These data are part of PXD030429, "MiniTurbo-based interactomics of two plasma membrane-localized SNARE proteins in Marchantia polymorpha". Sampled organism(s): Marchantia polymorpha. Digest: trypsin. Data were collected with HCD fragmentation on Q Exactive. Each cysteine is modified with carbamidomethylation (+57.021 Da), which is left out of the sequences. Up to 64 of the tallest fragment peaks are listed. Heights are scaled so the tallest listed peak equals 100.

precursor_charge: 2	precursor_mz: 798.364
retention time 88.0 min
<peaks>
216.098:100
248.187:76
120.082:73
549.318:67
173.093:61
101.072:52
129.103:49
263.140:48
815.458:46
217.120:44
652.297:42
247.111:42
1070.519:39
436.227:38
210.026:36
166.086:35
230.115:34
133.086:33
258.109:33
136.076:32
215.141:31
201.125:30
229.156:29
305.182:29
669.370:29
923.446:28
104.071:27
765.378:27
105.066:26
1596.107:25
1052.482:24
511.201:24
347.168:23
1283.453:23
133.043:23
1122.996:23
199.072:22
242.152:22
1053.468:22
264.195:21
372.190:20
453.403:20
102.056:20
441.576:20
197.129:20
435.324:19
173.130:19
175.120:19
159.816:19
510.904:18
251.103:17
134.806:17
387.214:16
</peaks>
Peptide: SQQEAESAISEMTGK (99%)
Monoisotopic mass: 1594.7145 Da
Explained intensity: 25%
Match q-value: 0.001
Neutral mass: 1594.713 Da
Fragment ions:
* 216.098 = b(2)
* 101.072 = immonium Q
* 129.103 = y(1)-H2O
* 652.297 = y(6)
* 436.227 = y(4)
* 305.182 = y(3)
* 923.446 = y(9)
* 765.378 = y(7)
* 1052.482 = y(10)
* 199.072 = b(2)-NH3
* 102.056 = immonium E